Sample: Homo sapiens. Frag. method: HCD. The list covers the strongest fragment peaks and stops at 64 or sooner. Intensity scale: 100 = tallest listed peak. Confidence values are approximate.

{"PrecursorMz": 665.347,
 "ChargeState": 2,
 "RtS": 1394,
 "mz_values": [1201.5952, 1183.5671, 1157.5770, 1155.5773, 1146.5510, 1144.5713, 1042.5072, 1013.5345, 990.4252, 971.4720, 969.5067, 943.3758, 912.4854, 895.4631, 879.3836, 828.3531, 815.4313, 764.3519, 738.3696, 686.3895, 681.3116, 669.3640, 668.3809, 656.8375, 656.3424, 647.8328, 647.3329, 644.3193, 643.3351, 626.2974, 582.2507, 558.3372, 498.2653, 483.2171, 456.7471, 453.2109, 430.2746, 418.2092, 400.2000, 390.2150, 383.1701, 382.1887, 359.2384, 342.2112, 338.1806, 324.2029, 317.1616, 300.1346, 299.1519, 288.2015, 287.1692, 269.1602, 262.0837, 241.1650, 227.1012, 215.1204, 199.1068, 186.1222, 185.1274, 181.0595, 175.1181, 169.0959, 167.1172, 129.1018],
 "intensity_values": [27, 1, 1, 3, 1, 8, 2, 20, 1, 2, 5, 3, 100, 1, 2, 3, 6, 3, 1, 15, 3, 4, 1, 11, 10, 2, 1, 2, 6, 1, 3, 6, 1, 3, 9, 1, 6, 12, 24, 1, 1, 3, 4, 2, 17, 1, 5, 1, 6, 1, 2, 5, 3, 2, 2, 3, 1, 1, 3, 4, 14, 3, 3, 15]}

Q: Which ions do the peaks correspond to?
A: 175.1181 y1 +R, 288.2015 y2 +I, 359.2384 y3 +A, 430.2746 y4 +A, 558.3372 y5 +Q, 686.3895 y6 +Q, 815.4313 y7 +E, 912.4854 y8 +P, 456.7471 y8++, 1013.5345 y9 +T, 1144.5713 y10 +M, 1201.5952 y11 +G, 186.1222 b2 +KG, 317.1616 b3 +M, 418.2092 b4 +T, 1155.5773 b11, 342.2112 y3-NH3, 669.3640 y6-NH3, 895.4631 y8-NH3, 498.2653 y9-H2O++, 169.0959 b2-NH3, 299.1519 b3-H2O, 300.1346 b3-NH3, 400.2000 b4-H2O, 626.2974 b6-H2O, 390.2150 a4, 656.3424 precursor-H2O++, 656.8375 precursor-NH3++, 185.1274 AI internal, 199.1068 TP internal, 227.1012 PE internal, 483.2171 PEQQ internal

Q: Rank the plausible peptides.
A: KGMTPEQQAAIR [near certain]

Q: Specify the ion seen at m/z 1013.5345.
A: m/z 1013.5345 represents y9, namely the last 9 residues (TPEQQAAIR), charge 1+.

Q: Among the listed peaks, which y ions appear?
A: y1, y2, y3, y4, y5, y6, y7, y8, y9, y10 and y11.

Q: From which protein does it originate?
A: RIB43A-like with coiled-coils protein 1 (RIBC1, Q8N443), residues 275 to 286.

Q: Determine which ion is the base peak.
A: m/z 912.4854 corresponds to y8, i.e. the last 8 residues (PEQQAAIR), charge 1+.